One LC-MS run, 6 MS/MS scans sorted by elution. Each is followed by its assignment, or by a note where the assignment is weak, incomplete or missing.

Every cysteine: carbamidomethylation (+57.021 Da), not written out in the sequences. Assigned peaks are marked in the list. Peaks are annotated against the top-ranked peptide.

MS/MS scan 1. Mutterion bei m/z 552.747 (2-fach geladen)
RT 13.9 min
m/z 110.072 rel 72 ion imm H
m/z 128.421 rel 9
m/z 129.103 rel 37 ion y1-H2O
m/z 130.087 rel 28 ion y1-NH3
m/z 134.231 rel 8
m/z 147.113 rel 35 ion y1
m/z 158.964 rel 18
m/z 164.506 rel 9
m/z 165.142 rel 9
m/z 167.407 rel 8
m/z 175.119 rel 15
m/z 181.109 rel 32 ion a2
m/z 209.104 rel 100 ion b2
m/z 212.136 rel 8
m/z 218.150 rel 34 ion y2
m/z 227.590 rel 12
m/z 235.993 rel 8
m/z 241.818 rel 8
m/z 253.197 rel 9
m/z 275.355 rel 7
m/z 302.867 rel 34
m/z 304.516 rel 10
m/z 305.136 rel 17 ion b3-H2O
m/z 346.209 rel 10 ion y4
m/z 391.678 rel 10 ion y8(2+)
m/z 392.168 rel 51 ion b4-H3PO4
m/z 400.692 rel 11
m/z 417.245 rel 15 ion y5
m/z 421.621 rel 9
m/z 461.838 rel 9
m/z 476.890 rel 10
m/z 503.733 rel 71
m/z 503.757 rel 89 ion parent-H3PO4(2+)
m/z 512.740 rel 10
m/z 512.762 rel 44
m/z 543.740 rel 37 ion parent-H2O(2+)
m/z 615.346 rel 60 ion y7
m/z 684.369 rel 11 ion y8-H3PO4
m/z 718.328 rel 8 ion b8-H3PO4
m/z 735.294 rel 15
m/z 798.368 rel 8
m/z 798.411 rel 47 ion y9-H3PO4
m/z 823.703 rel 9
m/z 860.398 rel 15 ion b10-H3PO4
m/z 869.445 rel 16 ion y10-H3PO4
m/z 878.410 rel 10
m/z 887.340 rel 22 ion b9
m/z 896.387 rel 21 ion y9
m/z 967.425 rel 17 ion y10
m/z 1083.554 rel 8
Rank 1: HANS[Phospho]PTAGAAK - 99%
Modifications: phosphorylation on S4 | Calculated monoisotopic mass: 1103.4761 Da | Cleavage: one end was not made by the enzyme | Stretches of unproven order: P5-T6, G8-A9

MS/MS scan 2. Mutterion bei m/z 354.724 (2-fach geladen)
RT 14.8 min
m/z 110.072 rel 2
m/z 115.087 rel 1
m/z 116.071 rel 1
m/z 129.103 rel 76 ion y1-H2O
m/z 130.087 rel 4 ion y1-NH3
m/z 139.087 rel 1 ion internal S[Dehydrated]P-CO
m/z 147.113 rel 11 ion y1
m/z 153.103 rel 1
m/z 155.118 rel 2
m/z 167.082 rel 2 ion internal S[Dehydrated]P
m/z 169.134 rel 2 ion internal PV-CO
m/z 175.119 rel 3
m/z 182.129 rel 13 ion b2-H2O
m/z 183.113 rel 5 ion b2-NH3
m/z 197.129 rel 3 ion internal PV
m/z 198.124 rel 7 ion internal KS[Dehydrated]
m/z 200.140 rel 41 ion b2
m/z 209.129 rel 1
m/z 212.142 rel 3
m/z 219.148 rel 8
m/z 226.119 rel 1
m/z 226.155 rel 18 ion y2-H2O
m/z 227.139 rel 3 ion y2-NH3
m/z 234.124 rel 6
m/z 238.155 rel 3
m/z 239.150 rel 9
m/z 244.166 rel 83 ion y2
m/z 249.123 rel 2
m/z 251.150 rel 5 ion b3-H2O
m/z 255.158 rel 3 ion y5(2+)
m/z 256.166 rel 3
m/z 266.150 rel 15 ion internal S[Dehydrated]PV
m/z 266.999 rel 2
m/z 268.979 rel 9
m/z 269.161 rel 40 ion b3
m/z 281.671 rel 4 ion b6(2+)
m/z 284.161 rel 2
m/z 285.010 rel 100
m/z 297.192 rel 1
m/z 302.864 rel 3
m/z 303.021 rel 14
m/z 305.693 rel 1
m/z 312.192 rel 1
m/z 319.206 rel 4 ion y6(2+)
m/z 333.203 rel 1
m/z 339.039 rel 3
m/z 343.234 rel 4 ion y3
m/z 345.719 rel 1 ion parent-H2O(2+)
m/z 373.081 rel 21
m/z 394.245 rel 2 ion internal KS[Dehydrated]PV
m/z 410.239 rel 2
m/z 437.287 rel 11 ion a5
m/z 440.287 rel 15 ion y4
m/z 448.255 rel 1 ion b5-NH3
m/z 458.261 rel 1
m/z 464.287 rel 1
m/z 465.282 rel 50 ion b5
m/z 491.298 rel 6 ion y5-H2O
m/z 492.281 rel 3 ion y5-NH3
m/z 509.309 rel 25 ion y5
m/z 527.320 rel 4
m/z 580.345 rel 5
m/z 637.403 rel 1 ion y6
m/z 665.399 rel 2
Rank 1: AKS[Dehydrated]PVPK - 90%
Modifications: dehydration on S3 | Calculated monoisotopic mass: 707.4330 Da | Stretches of unproven order: none

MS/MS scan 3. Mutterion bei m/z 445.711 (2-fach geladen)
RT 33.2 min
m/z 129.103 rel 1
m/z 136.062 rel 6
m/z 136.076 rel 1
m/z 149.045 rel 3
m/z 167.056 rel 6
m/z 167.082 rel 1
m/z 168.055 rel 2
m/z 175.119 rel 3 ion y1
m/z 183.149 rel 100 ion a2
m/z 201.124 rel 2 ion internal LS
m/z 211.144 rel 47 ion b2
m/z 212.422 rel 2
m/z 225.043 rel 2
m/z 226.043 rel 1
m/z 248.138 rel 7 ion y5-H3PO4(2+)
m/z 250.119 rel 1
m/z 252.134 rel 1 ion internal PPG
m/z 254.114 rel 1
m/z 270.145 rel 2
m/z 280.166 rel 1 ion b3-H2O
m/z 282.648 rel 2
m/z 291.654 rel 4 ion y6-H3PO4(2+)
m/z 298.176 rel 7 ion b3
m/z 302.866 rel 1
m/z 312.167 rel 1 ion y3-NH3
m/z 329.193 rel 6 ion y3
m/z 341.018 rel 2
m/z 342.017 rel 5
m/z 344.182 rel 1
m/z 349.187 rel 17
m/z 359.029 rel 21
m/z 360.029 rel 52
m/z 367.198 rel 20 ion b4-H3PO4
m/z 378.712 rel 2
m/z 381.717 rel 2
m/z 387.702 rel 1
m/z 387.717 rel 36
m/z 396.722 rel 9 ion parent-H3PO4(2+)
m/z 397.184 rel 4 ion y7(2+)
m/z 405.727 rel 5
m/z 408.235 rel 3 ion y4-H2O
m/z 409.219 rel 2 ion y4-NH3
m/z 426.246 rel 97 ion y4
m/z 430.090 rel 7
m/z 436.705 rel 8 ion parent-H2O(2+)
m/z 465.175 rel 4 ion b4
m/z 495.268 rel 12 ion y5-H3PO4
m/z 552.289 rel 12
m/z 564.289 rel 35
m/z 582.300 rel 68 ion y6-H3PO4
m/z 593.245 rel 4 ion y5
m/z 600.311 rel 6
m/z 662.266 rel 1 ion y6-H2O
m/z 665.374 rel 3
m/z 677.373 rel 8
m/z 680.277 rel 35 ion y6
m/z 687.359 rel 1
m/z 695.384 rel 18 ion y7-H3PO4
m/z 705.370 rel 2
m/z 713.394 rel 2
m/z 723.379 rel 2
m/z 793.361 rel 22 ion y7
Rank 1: PLSS[Phospho]PPGR - 99%
Modifications: phosphorylation on S4 | Calculated monoisotopic mass: 889.4059 Da | Stretches of unproven order: P6-G7

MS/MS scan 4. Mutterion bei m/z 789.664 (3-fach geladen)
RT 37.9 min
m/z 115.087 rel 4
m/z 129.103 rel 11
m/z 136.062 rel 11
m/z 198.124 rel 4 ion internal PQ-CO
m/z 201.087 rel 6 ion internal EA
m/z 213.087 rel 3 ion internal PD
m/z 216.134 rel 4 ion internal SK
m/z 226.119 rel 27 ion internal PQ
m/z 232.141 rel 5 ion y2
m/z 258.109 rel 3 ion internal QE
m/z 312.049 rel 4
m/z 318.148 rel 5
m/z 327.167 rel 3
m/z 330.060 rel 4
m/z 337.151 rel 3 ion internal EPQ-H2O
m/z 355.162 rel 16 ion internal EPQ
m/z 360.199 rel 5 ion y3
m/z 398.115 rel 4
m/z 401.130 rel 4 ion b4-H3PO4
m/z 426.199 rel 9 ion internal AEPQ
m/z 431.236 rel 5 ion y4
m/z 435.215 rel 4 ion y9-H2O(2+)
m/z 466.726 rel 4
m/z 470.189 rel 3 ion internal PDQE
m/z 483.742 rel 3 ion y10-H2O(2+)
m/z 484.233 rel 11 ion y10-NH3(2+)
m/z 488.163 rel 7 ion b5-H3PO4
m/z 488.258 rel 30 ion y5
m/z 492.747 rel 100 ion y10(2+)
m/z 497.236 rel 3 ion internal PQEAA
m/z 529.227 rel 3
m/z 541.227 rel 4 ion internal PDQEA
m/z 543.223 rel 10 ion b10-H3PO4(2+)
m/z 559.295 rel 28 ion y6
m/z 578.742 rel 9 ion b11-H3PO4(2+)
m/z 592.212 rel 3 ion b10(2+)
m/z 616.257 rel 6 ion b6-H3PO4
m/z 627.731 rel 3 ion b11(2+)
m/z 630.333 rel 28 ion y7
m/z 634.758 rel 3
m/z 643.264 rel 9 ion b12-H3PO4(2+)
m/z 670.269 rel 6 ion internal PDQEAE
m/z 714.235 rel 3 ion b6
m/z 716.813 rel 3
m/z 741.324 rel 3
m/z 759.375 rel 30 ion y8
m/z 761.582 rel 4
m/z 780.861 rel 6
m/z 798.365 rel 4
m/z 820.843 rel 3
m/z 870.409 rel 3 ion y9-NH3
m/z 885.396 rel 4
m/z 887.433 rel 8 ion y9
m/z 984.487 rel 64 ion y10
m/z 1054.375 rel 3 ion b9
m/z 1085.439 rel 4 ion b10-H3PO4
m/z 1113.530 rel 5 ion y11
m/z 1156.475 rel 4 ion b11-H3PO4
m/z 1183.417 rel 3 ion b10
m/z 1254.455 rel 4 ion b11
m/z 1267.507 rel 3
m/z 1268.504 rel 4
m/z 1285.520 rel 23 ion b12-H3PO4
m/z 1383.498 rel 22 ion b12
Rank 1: S[Phospho]DSESKPDQEAEPQEAAGAQGR - 50%; SDS[Phospho]ESKPDQEAEPQEAAGAQGR - 30%; SDSES[Phospho]KPDQEAEPQEAAGAQGR - 15%

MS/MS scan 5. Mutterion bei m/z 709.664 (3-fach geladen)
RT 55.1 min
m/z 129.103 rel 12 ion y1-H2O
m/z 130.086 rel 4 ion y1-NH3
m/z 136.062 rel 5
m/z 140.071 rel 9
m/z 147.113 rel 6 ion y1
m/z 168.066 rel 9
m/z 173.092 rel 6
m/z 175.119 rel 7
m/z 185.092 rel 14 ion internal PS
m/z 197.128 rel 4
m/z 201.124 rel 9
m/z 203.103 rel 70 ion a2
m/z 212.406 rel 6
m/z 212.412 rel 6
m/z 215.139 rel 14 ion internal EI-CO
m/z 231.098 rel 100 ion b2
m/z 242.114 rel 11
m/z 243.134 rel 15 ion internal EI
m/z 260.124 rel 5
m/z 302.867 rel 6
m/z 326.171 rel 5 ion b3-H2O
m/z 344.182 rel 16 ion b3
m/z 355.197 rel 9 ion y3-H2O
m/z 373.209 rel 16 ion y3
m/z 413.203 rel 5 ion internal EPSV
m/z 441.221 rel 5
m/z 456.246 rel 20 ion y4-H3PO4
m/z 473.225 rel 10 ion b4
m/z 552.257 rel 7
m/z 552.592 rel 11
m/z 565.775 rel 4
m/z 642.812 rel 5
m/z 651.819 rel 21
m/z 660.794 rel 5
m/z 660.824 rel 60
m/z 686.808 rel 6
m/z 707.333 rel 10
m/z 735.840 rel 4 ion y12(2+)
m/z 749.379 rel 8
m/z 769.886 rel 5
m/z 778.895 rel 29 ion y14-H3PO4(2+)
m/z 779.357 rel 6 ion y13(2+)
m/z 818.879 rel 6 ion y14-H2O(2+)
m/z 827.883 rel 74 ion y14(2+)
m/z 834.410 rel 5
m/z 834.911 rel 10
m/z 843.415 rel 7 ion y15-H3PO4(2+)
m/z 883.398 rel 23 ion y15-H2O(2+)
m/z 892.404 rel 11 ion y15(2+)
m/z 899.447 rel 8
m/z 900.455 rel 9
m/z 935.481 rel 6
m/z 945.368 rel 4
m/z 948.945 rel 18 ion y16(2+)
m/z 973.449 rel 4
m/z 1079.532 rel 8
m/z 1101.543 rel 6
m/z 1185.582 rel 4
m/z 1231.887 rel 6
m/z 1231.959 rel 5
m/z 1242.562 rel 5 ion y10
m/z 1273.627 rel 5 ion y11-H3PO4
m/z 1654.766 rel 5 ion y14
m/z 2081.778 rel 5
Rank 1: TEIEPSVETTTQEKT[Phospho]PEK - 95%
Modifications: phosphorylation on T15 | Calculated monoisotopic mass: 2125.9668 Da | Cleavage: one end was not made by the enzyme | Stretches of unproven order: T1-E2, V7-E8, T9-T15, P16-E17

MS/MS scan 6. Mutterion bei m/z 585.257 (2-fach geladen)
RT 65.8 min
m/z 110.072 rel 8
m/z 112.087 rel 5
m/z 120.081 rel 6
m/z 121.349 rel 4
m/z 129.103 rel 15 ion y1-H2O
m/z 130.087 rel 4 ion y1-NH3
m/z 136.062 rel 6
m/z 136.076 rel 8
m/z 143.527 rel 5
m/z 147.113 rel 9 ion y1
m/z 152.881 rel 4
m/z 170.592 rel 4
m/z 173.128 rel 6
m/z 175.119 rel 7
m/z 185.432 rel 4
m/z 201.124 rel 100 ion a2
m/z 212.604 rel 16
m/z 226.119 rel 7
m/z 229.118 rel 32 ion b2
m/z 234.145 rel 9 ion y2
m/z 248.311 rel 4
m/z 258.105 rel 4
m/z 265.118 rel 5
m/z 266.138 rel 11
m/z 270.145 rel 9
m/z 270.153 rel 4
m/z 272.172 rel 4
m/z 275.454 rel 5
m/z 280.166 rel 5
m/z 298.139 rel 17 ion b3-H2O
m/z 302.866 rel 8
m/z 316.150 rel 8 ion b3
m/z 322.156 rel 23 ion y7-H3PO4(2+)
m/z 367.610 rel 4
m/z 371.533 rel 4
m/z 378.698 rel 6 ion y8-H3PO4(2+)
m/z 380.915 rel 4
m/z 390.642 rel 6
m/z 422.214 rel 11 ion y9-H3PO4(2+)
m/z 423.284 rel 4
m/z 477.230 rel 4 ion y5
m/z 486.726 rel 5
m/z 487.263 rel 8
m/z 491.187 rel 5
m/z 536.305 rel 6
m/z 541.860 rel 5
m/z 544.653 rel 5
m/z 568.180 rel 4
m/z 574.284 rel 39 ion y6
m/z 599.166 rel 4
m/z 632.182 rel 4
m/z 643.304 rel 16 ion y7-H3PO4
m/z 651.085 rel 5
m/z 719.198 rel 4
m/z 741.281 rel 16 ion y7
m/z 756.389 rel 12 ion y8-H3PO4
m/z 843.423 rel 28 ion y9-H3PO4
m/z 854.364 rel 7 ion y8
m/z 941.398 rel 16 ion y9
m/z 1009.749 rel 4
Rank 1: DLSLS[Phospho]PGGESK - 99%
Modifications: phosphorylation on S5 | Calculated monoisotopic mass: 1168.5013 Da | Cleavage: one end was not made by the enzyme | Stretches of unproven order: D1-L2, G7-E9

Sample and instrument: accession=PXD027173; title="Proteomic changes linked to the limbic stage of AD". This one is from Homo sapiens. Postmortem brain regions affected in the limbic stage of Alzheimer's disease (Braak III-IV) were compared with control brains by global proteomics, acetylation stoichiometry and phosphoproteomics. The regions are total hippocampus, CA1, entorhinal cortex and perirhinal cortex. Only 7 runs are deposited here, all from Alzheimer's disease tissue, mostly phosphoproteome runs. Sample details: material: brain tissue, entorhinal cortex; clinical group: Alzheimer's disease (Braak stage III-IV); extract: Fe(III)-IMAC phosphopeptide enrichment. The peptides come from proteins digested with trypsin. Acquired on Q Exactive HF with HCD.